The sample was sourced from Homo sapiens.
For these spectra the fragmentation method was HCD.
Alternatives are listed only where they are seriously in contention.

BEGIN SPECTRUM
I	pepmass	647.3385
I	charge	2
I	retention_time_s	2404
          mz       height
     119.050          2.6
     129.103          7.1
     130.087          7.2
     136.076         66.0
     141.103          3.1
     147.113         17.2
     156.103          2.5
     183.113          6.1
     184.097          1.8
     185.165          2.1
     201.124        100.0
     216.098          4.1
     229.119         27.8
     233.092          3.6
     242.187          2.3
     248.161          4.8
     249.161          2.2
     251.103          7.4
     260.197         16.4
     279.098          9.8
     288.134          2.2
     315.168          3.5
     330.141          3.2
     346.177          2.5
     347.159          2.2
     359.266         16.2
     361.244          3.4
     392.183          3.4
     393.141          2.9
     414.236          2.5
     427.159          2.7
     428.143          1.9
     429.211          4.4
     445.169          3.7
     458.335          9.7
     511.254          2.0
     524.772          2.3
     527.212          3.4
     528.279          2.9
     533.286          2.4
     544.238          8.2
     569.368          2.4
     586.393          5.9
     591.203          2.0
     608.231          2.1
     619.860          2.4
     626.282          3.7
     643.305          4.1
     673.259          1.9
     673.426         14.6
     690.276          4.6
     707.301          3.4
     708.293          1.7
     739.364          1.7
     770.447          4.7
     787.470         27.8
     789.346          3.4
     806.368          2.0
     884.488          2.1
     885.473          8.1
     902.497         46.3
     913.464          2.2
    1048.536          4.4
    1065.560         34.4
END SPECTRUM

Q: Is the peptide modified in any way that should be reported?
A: None to report.

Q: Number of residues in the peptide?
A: Length: 11 residues.

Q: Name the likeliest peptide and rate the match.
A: DLYDNSQVVLK
Estimated confidence: 99%

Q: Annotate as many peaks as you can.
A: 201.124 -> a2, 136.076 -> imm Y, 902.497 -> y8, 1065.560 -> y9, 787.470 -> y7, 229.119 -> b2, 147.113 -> y1, 260.197 -> y2, 359.266 -> y3, 673.426 -> y6, 279.098 -> internal YD, 458.335 -> y4, 885.473 -> y8-NH3, 251.103 -> internal YD-CO, 130.087 -> y1-NH3, 129.103 -> y1-H2O, 586.393 -> y5, 770.447 -> y7-NH3, 690.276 -> b6-H2O, 429.211 -> internal NSQV, 1048.536 -> y9-NH3, 216.098 -> internal SQ, 445.169 -> internal DNSQ, 315.168 -> internal SQV, 392.183 -> b3, 330.141 -> internal NSQ, 393.141 -> internal YDN, 414.236 -> internal SQVV, 569.368 -> y5-NH3, 533.286 -> y9 2+, 242.187 -> y2-H2O, 524.772 -> y9-NH3 2+, 884.488 -> y8-H2O

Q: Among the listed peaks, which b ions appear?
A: b2 and b3.

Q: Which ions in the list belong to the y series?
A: y1, y2, y3, y4, y5, y6, y7, y8 and y9.